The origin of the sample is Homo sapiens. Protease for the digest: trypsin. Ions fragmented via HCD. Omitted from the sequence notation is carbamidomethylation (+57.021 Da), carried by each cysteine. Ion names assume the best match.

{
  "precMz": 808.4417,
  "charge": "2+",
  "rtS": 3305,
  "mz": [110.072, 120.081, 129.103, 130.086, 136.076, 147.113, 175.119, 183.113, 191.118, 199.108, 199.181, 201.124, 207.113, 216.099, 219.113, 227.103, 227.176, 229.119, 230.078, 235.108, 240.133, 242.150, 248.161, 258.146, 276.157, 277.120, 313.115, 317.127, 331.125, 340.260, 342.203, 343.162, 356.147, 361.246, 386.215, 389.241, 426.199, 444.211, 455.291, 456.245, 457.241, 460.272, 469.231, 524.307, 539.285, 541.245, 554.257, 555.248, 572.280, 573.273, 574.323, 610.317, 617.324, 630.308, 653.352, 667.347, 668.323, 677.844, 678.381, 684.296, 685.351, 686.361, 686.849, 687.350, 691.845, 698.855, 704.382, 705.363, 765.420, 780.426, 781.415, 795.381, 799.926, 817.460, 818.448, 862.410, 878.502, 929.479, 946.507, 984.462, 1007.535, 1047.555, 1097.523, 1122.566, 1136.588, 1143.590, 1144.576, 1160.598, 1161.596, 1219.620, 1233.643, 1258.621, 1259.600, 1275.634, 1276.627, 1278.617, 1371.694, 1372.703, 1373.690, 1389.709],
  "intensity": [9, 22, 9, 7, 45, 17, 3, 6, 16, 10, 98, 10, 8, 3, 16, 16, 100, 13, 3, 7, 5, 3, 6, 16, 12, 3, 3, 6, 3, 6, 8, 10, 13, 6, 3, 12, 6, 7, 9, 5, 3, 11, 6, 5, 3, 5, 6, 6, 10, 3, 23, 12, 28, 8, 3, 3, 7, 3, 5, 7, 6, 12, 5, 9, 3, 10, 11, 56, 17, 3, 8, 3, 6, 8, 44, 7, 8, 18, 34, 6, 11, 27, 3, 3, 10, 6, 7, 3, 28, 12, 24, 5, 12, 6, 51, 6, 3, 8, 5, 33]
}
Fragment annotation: 227.176 (b2); 199.181 (a2); 705.363 (y6); 1276.627 (y11); 818.448 (y7); 946.507 (y8); 1389.709 (y12); 1161.596 (y10); 1047.555 (y9); 574.323 (y5); 929.479 (y8-17); 147.113 (y1); 258.146 (y2-18); 229.119 (int LD); 1259.600 (y11-17); 276.157 (y2); 389.241 (y3); 343.162 (int LDN); 201.124 (int LD-28); 455.291 (b4); 129.103 (y1-18); 342.203 (int LLD); 630.308 (y11-17^2); 781.415 (b7-17); 1144.576 (y10-17); 444.211 (int LDNT); 130.086 (y1-17); 340.260 (b3); 1143.590 (y10-18); 799.926 (prec-17^2); 317.127 (int MNA); 456.245 (int LLDN); 686.849 (y12-17^2); 1258.621 (y11-18); 1371.694 (y12-18); 653.352 (b6-17); 780.426 (b7-18); 216.099 (int NT); 313.115 (int DNT-18); 331.125 (int DNT); 230.078 (int DN); 457.241 (int NTQI); 242.150 (int QI)
Peptide call: LLLDNTQIMNALQ(deam)K
Certainty: 99%
Could also be: nothing close
Elemental formula: C70H122N18O23S | Explained intensity: 59% | Cleavages seen: 11 of 13 | Source protein: Origin recognition complex subunit 4 (ORC4, O43929) | Protein positions: 404-417 | Taxon: Homo sapiens | Neutral mass: 1614.869 Da | Order not shown by the fragments: N10-A11